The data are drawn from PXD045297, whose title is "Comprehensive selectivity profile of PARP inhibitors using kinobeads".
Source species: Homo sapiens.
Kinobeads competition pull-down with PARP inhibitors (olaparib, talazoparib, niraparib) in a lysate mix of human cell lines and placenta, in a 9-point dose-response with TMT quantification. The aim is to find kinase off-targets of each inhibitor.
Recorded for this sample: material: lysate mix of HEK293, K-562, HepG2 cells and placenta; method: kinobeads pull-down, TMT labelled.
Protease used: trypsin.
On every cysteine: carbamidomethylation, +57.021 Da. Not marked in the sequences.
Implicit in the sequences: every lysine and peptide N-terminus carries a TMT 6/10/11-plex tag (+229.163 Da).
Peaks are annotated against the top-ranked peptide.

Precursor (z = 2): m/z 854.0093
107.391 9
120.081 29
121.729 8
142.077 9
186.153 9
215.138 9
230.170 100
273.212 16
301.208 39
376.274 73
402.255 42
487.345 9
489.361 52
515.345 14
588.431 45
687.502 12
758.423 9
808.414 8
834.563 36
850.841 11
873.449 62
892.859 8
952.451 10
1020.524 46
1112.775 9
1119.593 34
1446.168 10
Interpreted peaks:
| m/z | ion |
|---|---|
| 120.08 | imm. F |
| 215.14 | internal-TL |
| 230.17 | intact tag |
| 273.21 | a1 |
| 301.21 | b1 |
| 376.27 | y1 |
| 402.26 | b2 |
| 487.35 | a3 |
| 489.36 | y2 |
| 515.35 | b3 |
| 588.43 | y3 |
| 687.50 | y4 |
| 758.42 | b5 |
| 834.56 | y5 |
| 873.45 | b6 |
| 1020.52 | b7 |
| 1119.59 | b8 |
Best candidate: ATLENDFVVLK (prob. 0.99)
Calculated mass: 1706.0020 Da
Explained intensity: 87%
Bond coverage: 9 of 10
Species: Homo sapiens
Measured neutral mass: 1706.004 Da
Order not fixed by the main ion series: E4-N5